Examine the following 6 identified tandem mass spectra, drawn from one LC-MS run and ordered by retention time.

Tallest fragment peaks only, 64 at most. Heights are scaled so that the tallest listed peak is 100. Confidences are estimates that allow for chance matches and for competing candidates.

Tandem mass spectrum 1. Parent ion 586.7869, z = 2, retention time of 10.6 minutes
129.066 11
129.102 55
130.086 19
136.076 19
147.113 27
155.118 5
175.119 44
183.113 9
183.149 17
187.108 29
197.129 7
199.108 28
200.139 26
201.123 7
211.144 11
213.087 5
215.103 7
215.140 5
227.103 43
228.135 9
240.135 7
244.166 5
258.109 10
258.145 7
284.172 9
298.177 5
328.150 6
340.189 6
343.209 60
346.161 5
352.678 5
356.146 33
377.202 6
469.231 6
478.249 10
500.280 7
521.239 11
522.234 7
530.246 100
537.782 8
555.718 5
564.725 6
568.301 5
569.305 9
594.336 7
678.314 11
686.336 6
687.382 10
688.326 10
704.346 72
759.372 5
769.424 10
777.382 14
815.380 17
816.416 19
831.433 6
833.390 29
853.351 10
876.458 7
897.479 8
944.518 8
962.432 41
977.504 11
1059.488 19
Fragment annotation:
147.113 → y1 +K
377.202 → y3 +TE
478.249 → y4 +T
704.346 → y6 +PE
352.678 → y6 2+
833.390 → y7 +E
962.432 → y8 +E
1059.488 → y9 +P
530.246 → y9 2+
211.144 → b2 +LP
340.189 → b3 +E
469.231 → b4 +E
129.102 → y1-H2O
130.086 → y1-NH3
258.145 → y2-H2O
686.336 → y6-H2O
815.380 → y7-H2O
521.239 → y9-H2O 2+
183.149 → a2
328.150 → int. PET
356.146 → int. PEE
Likeliest peptide: LPEEPETTEK (0.99)
Cleavages seen: 7 of 9 | Order taken from the database: P5-E6, T8-E9

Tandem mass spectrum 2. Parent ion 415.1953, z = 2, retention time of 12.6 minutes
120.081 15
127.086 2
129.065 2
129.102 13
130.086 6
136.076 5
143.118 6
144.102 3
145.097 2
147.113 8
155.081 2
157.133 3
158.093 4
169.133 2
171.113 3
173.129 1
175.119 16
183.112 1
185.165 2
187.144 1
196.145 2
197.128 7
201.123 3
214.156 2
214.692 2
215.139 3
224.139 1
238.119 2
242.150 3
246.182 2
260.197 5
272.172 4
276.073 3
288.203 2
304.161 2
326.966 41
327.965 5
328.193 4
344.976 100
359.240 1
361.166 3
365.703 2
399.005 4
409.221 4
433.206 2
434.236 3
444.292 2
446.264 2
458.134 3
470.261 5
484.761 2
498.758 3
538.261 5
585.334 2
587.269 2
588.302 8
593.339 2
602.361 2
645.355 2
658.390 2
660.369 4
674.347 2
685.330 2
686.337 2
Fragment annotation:
175.119 → y1 +R
409.221 → y3 +YA
538.261 → y4 +E
685.330 → y5 +F
158.093 → y1-NH3
120.081 → imm. F
136.076 → imm. Y
Likeliest peptide: SGFEYAR (0.90)
Cleavages seen: 4 of 6 | Order taken from the database: S1-G2, Y5-A6

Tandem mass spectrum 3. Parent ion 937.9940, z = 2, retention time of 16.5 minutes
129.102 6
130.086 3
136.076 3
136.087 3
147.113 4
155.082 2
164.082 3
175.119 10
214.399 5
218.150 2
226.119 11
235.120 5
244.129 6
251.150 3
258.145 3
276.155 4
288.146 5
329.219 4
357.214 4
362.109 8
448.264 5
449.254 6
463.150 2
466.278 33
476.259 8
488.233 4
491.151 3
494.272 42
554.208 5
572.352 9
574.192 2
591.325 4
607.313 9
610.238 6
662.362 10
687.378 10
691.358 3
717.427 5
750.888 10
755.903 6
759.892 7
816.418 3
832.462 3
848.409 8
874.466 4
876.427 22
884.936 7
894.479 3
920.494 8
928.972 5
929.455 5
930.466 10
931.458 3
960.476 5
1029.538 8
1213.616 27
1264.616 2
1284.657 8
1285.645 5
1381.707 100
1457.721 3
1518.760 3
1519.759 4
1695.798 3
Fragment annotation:
175.119 → y1 +R
572.352 → y6
687.378 → y7 +D
960.476 → y10 +SAD
1213.616 → y13 +PGV
607.313 → y13 2+
1284.657 → y14 +A
1381.707 → y15 +P
691.358 → y15 2+
1518.760 → y16 +H
759.892 → y16 2+
244.129 → b3 +ATA
357.214 → b4 +L
494.272 → b5 +H
591.325 → b6 +P
662.362 → b7 +A
750.888 → y16-H2O 2+
155.082 → b2-H2O
226.119 → b3-H2O
476.259 → b5-H2O
449.254 → b10-H2O 2+
329.219 → a4
466.278 → a5
235.120 → int. HP
251.150 → int. LH
258.145 → int. VSA
1519.759 → y16 13C
Likeliest peptide: ATALHPAPGVSADDLAAAAR (0.90)
Cleavages seen: 9 of 19 | Order taken from the database: A1-A3, P8-V10, S11-D13, L15-A19

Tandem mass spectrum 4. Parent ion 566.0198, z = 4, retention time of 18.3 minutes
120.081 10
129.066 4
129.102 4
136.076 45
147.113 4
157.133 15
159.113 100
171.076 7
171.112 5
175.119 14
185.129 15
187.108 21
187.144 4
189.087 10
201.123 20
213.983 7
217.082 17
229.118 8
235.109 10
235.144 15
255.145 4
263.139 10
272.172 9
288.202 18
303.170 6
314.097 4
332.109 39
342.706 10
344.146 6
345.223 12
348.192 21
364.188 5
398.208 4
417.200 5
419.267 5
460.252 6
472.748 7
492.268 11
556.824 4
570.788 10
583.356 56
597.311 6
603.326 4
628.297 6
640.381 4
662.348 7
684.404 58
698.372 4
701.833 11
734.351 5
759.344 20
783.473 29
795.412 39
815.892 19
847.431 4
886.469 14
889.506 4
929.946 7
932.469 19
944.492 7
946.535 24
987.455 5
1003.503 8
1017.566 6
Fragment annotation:
175.119 → y1 +R
345.223 → y3 +VA
460.252 → y4 +D
597.311 → y5 +H
795.412 → y7 +PT
398.208 → y7 2+
932.469 → y8 +H
1003.503 → y9 +A
570.788 → y10 2+ +H
628.297 → y11 2+ +D
701.833 → y12 2+ +F
759.344 → y13 2+ +D
815.892 → y14 2+ +L
929.946 → y16 2+ +DI
987.455 → y17 2+ +D
187.108 → b2 +SV
159.113 → a2
314.097 → int. TDD-H2O
332.109 → int. TDD
344.146 → int. DDI
120.081 → imm. F
Likeliest peptide: SVTDDILDFDHAHPTHDVAR (0.99)
Cleavages seen: 15 of 19 | Order taken from the database: S1-V2, D5-I6, P14-T15, V18-A19

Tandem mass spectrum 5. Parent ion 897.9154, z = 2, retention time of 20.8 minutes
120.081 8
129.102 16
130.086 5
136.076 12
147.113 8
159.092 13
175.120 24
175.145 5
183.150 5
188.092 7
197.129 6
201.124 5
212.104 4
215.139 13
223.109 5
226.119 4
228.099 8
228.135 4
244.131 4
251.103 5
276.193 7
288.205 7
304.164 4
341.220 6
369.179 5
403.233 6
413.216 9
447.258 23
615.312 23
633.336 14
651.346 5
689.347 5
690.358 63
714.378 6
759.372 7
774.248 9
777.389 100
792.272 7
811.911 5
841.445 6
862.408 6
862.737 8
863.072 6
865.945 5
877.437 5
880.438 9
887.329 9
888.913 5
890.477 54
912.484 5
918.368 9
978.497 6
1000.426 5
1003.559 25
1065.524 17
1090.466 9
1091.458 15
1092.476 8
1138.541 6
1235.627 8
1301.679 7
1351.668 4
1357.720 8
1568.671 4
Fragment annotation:
175.120 → y1 +R
304.164 → y2 +E
403.233 → y3 +V
615.312 → y5 +PD
714.378 → y6 +V
877.437 → y7 +Y
978.497 → y8 +T
1065.524 → y9 +S
1235.627 → y11 +GL
215.139 → a2
888.913 → precursor-H2O 2+
136.076 → imm. Y
Likeliest peptide: EIDSDGLSTYVPDVER (0.90)
Cleavages seen: 9 of 15 | Order taken from the database: E1-D5, G6-L7, P12-D13

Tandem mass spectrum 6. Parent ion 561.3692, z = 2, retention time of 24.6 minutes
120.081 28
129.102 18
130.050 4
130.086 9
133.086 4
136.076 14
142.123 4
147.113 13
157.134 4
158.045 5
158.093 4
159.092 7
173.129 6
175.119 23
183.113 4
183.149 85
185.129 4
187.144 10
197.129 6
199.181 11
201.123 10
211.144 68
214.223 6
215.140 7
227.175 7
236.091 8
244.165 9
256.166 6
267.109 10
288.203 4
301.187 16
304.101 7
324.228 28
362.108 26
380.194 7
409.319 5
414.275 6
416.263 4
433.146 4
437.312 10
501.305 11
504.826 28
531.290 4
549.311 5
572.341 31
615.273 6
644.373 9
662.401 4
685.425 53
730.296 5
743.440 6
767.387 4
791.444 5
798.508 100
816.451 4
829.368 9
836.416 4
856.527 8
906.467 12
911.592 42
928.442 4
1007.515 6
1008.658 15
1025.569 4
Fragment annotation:
147.113 → y1 +K
244.165 → y2 +P
301.187 → y3 +G
414.275 → y4 +L
501.305 → y5 +S
572.341 → y6 +A
685.425 → y7 +I
798.508 → y8 +L
911.592 → y9 +I
504.826 → y10 2+ +P
211.144 → b2 +IP
324.228 → b3 +I
437.312 → b4 +L
129.102 → y1-H2O
130.086 → y1-NH3
183.149 → a2
409.319 → a4
157.134 → int. IA-CO
173.129 → int. SL-CO
183.113 → int. SL-H2O
185.129 → int. IA
199.181 → int. IL-CO
201.123 → int. SL
227.175 → int. IL
Likeliest peptide: IPILIASLGPK (0.99)
Cleavages seen: 10 of 10 | Order taken from the database: none

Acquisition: The digest was prepared with trypsin. How were the spectra acquired? On Q Exactive HF, using HCD.